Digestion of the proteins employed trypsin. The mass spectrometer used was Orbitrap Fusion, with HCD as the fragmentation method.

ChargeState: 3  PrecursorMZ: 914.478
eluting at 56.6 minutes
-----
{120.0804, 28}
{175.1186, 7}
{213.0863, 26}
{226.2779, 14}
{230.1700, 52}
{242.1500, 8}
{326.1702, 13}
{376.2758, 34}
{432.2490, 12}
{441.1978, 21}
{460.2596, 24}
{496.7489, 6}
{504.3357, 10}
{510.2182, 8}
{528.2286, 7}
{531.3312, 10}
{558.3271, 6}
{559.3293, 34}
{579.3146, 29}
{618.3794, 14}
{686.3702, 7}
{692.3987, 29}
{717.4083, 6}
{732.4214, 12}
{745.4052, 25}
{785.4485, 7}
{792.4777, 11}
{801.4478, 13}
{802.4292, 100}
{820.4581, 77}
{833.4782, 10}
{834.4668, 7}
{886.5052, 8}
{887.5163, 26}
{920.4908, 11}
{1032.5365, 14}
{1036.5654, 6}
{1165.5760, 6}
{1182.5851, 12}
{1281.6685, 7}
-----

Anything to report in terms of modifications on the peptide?
Yes. Reportable: a TMT 6/10/11-plex tag on the N-terminus and a TMT 6/10/11-plex tag on K20.

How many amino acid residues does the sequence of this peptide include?
The peptide is 20 residues long.

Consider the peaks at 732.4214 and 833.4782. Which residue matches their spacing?
The step is 101.0568; threonine (T) has residue mass 101.0477 and matches it.

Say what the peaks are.
imm(F) 120.0804, int PD 213.0863, tag ion 230.1700, int LQ 242.1500, int PDL 326.1702, y1 376.2758, b2 432.2490, int PDLD 441.1978, y2 504.3357, int PDLDS 528.2286, b3 579.3146, y3 618.3794, b4 692.3987, y4 732.4214, b5 820.4581, y5 833.4782, y6 920.4908, b7 1032.5365, y8-NH3 1165.5760, y8 1182.5851, y9 1281.6685

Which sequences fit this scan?
(+229.16)-AMFLQPDLDSLVDFSTNNQK(+229.16)
Conf.: firm